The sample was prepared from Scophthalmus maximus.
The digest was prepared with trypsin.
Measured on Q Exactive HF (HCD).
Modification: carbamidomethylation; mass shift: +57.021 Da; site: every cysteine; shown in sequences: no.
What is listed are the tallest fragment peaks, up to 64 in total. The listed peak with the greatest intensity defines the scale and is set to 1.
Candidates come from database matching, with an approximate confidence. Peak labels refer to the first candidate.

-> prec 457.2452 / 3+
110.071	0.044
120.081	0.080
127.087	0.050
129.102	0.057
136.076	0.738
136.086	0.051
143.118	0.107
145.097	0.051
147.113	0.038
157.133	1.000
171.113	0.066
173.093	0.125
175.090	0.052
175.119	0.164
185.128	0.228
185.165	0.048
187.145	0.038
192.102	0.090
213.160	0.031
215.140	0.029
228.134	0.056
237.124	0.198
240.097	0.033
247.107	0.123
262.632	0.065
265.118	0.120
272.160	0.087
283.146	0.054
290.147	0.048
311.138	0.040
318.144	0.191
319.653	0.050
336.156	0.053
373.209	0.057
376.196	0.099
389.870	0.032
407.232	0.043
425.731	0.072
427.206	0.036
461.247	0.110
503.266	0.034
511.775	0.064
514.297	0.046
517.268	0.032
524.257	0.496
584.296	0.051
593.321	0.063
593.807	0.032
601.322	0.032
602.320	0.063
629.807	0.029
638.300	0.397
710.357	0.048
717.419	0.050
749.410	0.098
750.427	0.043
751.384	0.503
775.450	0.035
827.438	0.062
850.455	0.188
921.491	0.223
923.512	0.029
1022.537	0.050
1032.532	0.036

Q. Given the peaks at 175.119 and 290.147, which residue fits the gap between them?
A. The gap is 115.028, which matches aspartate (D), residue mass 115.027.

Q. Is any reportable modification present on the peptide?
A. Negative.

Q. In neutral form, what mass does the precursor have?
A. 1368.714 Da, the result of (m/z minus 1.00728) times 3.

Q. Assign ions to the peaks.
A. 175.119 -> y1 | 290.147 -> y2 | 427.206 -> y3 | 524.257 -> y4 | 262.632 -> y4²⁺ | 638.300 -> y5 | 319.653 -> y5²⁺ | 751.384 -> y6 | 376.196 -> y6²⁺ | 850.455 -> y7 | 425.731 -> y7²⁺ | 921.491 -> y8 | 461.247 -> y8²⁺ | 1022.537 -> y9 | 511.775 -> y9²⁺ | 185.128 -> b2 | 311.138 -> y5-NH3²⁺ | 584.296 -> y10-H2O²⁺ | 157.133 -> a2 | 143.118 -> internal AV-CO | 145.097 -> internal TA-CO | 171.113 -> internal AV | 173.093 -> internal TA | 185.165 -> internal VL-CO | 213.160 -> internal VL | 228.134 -> internal LN | 237.124 -> internal YT-CO | 247.107 -> internal YT-H2O | 265.118 -> internal YT | 272.160 -> internal TAV | 318.144 -> internal YTA-H2O | 336.156 -> internal YTA | 110.071 -> H immonium | 136.076 -> Y immonium

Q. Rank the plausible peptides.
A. AIYTAVLNPHDR (confident, 99%)

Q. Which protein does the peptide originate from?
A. Serine hydroxymethyltransferase (F2P81_012274, A0A6A4SH83), residues 599 to 610; number of other genes with the same peptide: 2.

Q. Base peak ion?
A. mz=157.133; ion=a2; description=the first 2 residues (AI), charge 1+, minus CO

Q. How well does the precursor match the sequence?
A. We calculate m/z 457.2456, so the error is -0.9 ppm.

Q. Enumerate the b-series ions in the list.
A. b2.